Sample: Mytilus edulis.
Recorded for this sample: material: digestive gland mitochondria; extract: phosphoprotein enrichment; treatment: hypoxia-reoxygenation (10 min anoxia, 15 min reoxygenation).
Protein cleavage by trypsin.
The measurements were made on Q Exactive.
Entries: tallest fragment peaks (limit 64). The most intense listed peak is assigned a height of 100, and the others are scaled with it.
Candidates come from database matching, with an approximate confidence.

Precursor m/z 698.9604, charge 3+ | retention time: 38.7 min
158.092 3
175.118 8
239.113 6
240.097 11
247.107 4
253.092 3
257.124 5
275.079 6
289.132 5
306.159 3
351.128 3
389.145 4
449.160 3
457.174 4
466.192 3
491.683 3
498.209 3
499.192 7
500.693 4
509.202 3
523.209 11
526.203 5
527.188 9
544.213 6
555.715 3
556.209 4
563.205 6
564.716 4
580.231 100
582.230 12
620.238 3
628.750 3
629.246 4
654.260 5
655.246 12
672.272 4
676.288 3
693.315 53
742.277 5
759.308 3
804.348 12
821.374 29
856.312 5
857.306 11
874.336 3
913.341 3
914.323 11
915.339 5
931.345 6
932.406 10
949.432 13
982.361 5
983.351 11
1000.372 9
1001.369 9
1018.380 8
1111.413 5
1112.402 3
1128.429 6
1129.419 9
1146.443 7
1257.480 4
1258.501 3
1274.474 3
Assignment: QYDHQSDGSQQQIGGC(cam)MR
Probability: 99%
Mods: carbamidomethylation on C16; Elemental formula: C82H127N29O32S2; Matched intensity: 82%; Backbone bonds with an ion: 14 of 17; Precursor neutral mass: 2093.859 Da; Stretches of unproven order: Q1-H4
What each peak is:
m/z 158.092: y1-NH3
m/z 175.118: y1
m/z 253.092: internal DH
m/z 257.124: internal QQ
m/z 275.079: internal GGC(cam)
m/z 289.132: y2-NH3
m/z 306.159: y2
m/z 389.145: b3-H2O
m/z 449.160: y3-NH3
m/z 457.174: b8-H2O++
m/z 466.192: y3
m/z 500.693: b9-H2O++
m/z 523.209: y4
m/z 526.203: b4-H2O
m/z 527.188: b4-NH3
m/z 544.213: b4
m/z 563.205: y5-NH3
m/z 564.716: b10-H2O++
m/z 580.231: y5
m/z 628.750: b11-H2O++
m/z 629.246: b11-NH3++
m/z 654.260: b5-H2O
m/z 655.246: b5-NH3
m/z 672.272: b5
m/z 676.288: y6-NH3
m/z 693.315: y6
m/z 742.277: b6-NH3
m/z 759.308: b6
m/z 804.348: y7-NH3
m/z 821.374: y7
m/z 856.312: b7-H2O
m/z 857.306: b7-NH3
m/z 874.336: b7
m/z 913.341: b8-H2O
m/z 914.323: b8-NH3
m/z 931.345: b8
m/z 932.406: y8-NH3
m/z 949.432: y8
m/z 1000.372: b9-H2O
m/z 1001.369: b9-H2O 13C
m/z 1018.380: b9
m/z 1128.429: b10-H2O
m/z 1129.419: b10-NH3
m/z 1146.443: b10
m/z 1257.480: b11-NH3